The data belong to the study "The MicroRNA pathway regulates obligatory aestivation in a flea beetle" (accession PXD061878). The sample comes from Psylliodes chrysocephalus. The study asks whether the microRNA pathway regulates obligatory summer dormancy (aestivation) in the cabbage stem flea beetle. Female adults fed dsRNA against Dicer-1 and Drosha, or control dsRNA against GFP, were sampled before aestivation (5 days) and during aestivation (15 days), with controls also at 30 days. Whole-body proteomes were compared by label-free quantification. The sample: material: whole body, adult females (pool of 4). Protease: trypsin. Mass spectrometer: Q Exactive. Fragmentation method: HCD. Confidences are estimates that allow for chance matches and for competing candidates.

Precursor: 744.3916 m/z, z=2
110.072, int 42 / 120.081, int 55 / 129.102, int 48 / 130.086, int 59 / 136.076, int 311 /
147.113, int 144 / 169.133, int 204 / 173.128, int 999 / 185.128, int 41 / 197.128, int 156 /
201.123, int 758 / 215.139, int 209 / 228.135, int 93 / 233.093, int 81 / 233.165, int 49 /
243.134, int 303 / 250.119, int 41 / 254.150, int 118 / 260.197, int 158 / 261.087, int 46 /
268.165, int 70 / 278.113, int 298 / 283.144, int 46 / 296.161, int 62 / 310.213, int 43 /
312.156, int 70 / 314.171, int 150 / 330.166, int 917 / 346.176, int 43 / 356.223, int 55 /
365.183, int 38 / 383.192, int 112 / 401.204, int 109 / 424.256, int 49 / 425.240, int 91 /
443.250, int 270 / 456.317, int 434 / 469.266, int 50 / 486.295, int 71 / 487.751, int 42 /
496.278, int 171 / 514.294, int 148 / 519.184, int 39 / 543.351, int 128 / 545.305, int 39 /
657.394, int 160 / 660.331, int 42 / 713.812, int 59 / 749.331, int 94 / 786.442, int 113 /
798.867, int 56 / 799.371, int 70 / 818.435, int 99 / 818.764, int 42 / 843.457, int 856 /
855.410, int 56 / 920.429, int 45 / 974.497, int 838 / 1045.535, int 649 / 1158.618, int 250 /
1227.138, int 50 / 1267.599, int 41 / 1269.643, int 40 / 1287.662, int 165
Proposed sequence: SIELAMGENSPVLK
Reliability: firm, 99%
Next best: none
Modifications: none
Theoretical neutral mass: 1486.7701 Da
Intensity explained: 76%
Cleavages seen: 11 of 13
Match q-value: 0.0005
Protein: Aspartate aminotransferase (PSYICH_LOCUS13423, A0A9P0D3T5)
Location: 103-116
Species: Psylliodes chrysocephalus
Peak identities: 129.102 [y1-18], 130.086 [y1-17], 147.113 [y1], 169.133 [int(PV-28)], 173.128 [a2], 185.128 [int(LA)], 197.128 [int(PV)], 201.123 [b2], 215.139 [int(IE-28)], 243.134 [int(IE)], 260.197 [y2], 296.161 [int(ELA-18)], 310.213 [int(PVL)], 312.156 [b3-18], 314.171 [int(ELA)], 330.166 [b3], 425.240 [b4-18], 443.250 [b4], 456.317 [y4], 487.751 [y9^2], 496.278 [b5-18], 543.351 [y5], 657.394 [y6], 786.442 [y7], 843.457 [y8], 974.497 [y9], 1045.535 [y10], 1158.618 [y11], 1269.643 [y12-18], 1287.662 [y12]